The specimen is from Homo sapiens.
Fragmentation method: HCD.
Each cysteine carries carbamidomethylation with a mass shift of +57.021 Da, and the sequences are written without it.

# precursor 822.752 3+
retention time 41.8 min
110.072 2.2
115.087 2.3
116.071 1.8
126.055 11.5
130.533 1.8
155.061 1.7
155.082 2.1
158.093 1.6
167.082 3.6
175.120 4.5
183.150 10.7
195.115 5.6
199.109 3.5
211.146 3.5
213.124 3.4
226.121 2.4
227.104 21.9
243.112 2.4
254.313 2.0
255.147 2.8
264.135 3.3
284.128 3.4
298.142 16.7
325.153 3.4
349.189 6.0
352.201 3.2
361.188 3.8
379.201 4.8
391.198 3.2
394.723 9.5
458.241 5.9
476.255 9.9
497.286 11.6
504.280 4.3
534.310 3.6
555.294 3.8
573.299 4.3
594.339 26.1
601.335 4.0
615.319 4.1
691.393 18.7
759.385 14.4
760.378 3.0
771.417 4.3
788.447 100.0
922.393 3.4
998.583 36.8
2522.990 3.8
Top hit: PSPPPPPEEEGGPEAPIPPPPQPR
Probability: 0.90
Modifications: none
Calculated mass: 2465.2227 Da
Matched intensity: 80%
Bonds covered: 9 of 23
Protein match: Zyxin (ZYX, Q15942)
Location: 115-138
Protein's organism: Homo sapiens
Order not shown by the fragments: P1-P4, P7-A15, P16-I17, P21-P23
Annotation: {"int. GP": 155.08, "y1-NH3": 158.09, "b2-H2O": 167.08, "y1": 175.12, "int. PI-CO": 183.15, "int. PP": 195.12, "int. PE-CO": 199.11, "int. PI": 211.15, "int. PQ": 226.12, "int. PE": 227.10, "y2-NH3": 255.15, "b3-H2O": 264.14, "int. GPE": 284.13, "int. PEA": 298.14, "b4-H2O": 361.19, "b4": 379.20, "y7^2": 394.72, "b5-H2O": 458.24, "b5": 476.26, "y4": 497.29, "b6-H2O": 555.29, "b6": 573.30, "y5": 594.34, "int. PPPPPE": 615.32, "y6": 691.39, "y7-NH3": 771.42, "y7": 788.45, "y9": 998.58}